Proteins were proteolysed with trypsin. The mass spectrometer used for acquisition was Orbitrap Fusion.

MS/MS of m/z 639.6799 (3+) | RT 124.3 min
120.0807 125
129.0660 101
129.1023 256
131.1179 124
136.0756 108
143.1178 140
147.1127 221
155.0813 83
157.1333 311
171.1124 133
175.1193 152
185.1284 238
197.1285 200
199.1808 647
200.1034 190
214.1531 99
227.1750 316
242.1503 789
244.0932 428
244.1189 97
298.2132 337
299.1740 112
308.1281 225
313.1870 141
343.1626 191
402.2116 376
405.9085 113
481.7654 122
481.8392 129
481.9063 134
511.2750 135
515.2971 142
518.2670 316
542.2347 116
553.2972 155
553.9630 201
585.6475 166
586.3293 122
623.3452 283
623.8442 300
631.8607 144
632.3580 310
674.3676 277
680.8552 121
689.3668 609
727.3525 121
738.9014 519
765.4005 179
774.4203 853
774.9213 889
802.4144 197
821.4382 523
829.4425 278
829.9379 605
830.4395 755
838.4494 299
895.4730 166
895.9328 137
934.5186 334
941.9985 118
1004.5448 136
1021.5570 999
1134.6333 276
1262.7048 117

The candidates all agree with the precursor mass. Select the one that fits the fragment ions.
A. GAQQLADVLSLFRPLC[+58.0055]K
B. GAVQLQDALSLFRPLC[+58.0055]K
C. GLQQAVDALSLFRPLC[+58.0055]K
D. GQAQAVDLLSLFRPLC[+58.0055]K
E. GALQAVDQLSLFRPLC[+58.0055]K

E
Matching the b and y ions to the spectrum gives 10 for A, 10 for B, 11 for C, 9 for D and 17 for E.

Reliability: 99%
Peak annotations:
120.0807	immonium F
129.0660	b(2)
129.1023	y(1)-H2O
143.1178	int. AV-CO
147.1127	y(1)
157.1333	int. AL-CO
171.1124	int. AV
185.1284	int. AL
200.1034	int. QA
214.1531	a(3)
242.1503	b(3)
244.0932	int. DQ
299.1740	int. QAV
308.1281	y(2)
313.1870	int. ALQ
343.1626	int. VDQ
511.2750	y(8)²⁺
518.2670	y(4)
623.3452	y(10)-NH3²⁺
623.8442	y(10)-NH3²⁺ iso1
631.8607	y(10)²⁺
674.3676	y(5)
680.8552	y(11)-NH3²⁺
689.3668	y(11)²⁺
738.9014	y(12)²⁺
765.4005	b(8)-H2O
774.4203	y(13)²⁺
774.9213	y(13)²⁺ iso1
821.4382	y(6)
829.4425	y(14)-H2O²⁺
829.9379	y(14)-NH3²⁺
830.4395	y(14)-NH3²⁺ iso1
838.4494	y(14)²⁺
934.5186	y(7)
1021.5570	y(8)
1134.6333	y(9)
1262.7048	y(10)